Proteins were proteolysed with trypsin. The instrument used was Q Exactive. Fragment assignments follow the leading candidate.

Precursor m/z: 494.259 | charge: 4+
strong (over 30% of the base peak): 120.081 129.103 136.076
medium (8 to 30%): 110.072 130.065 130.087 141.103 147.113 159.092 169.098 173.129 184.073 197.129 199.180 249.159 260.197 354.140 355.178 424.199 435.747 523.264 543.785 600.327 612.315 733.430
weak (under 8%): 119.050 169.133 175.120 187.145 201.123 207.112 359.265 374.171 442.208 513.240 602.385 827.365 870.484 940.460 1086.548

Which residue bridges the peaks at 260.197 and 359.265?
The distance between the peaks is 99.068, which fits the residue mass of valine (V), 99.068.

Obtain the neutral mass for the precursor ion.
A neutral mass of 1973.007 Da follows from (m/z − 1.00728) × 4.

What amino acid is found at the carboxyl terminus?
K (lysine).

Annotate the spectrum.
147.11: y1, 260.20: y2, 359.27: y3, 602.39: y5, 733.43: y6, 870.48: y7, 435.75: y7++, 543.79: y9++, 600.33: y10++, 197.13: b2, 612.32: b6, 129.10: y1-H2O, 130.09: y1-NH3, 523.26: b5-H2O, 169.13: a2, 141.10: int. PA-CO, 169.10: int. PA, 173.13: int. IS-CO, 201.12: int. IS, 354.14: int. SEH, 355.18: int. PAW, 442.21: int. PAWS, 110.07: Imm-H, 136.08: Imm-Y, 159.09: Imm-W

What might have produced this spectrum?
VPAWSAYISEHMKDVLK (very high, 99%)

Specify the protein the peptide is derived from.
HMG box domain-containing protein (NCU02695, Q7SH34), residues 151 to 167.

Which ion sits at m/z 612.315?
The peak at m/z 612.315 is b6: the first 6 residues (VPAWSA), charge 1+.

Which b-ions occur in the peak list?
b2 and b6.